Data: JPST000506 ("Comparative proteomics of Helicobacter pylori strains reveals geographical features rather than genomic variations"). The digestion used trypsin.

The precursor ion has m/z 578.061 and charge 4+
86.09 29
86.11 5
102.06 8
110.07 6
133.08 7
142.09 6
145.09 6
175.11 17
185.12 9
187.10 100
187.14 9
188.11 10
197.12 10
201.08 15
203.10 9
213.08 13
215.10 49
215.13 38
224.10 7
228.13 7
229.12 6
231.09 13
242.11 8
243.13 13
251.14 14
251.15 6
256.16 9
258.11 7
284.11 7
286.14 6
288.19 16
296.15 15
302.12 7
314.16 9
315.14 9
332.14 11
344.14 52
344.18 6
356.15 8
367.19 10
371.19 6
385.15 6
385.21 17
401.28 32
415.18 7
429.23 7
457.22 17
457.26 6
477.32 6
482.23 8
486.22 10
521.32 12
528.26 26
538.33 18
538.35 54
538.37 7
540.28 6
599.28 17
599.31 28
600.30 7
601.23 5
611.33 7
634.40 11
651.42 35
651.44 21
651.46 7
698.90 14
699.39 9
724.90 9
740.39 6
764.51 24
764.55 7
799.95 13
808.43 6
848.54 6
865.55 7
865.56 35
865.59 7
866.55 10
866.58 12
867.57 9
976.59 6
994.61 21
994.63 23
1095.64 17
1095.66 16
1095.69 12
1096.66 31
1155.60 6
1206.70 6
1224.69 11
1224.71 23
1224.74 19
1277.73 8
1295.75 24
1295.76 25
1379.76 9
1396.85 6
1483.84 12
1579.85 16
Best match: DVEIAAINSTAETETLLHLIR
Confidence in the match: 0.99
Competing matches: none close
Mods: none
Molecular formula: C100H169N27O35
Theoretical neutral mass: 2308.2274 Da
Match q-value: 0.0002
Taxon: Helicobacter pylori
Residues whose order the peaks leave open: D1-E3, I7-N8, L19-R21
Fragment matches: 401.28 -> y3, 538.35 -> y4, 651.44 -> y5, 764.51 -> y6, 865.56 -> y7, 994.61 -> y8, 1095.66 -> y9, 1224.69 -> y10, 1295.75 -> y11, 698.90 -> y12++, 1483.84 -> y13, 344.14 -> b3, 457.22 -> b4, 528.26 -> b5, 599.31 -> b6, 521.32 -> y4-NH3, 634.40 -> y5-NH3, 848.54 -> y7-NH3, 976.59 -> y8-H2O, 1206.70 -> y10-H2O, 1277.73 -> y11-H2O, 1379.76 -> y12-NH3, 1579.85 -> y14-H2O, 808.43 -> b8-H2O, 344.18 -> int ETL, 385.21 -> int EIAA, 477.32 -> int LLHL, 102.06 -> immonium E, 110.07 -> immonium H